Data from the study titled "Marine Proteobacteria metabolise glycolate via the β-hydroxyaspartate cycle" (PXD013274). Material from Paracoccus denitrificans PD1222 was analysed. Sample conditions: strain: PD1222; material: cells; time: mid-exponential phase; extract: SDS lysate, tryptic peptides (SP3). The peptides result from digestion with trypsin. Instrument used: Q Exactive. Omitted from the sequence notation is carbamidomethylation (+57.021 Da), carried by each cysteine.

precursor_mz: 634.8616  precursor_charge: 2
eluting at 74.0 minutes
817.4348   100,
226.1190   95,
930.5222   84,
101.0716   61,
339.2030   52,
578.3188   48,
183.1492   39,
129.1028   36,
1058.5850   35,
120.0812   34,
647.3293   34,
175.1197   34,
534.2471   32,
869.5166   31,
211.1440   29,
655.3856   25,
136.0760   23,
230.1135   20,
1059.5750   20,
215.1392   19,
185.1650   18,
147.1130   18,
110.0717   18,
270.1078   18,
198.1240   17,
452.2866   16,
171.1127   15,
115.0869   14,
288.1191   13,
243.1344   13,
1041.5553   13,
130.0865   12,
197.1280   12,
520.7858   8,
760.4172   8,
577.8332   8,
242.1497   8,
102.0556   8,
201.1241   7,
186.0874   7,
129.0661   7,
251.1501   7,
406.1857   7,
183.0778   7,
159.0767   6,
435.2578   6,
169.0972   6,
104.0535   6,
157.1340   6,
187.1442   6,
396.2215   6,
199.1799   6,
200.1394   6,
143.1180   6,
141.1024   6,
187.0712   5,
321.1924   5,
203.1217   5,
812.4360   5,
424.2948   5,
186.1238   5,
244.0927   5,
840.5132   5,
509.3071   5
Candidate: LPQLGLIQACR
How sure: 0.99
Also possible: nothing close
Calculated mass: 1267.7071 Da; Precursor error: +1.2 ppm; Explained intensity: 61%; Bond coverage: 9 of 10; Source protein: Aldo/keto reductase (Pden_4574, A1BAU3)
Fragment annotation: 175.1197 [y1] | 406.1857 [y3] | 534.2471 [y4] | 647.3293 [y5] | 760.4172 [y6] | 817.4348 [y7] | 930.5222 [y8] | 1058.5850 [y9] | 578.3188 [y10++] | 211.1440 [b2] | 339.2030 [b3] | 452.2866 [b4] | 509.3071 [b5] | 1041.5553 [y9-NH3] | 321.1924 [b3-H2O] | 435.2578 [b4-NH3] | 183.1492 [a2] | 424.2948 [a4] | 143.1180 [LG-CO internal] | 171.1127 [LG internal] | 198.1240 [PQ-CO internal] | 226.1190 [PQ internal] | 242.1497 [QL internal] | 396.2215 [PQLG internal] | 101.0716 [immonium Q]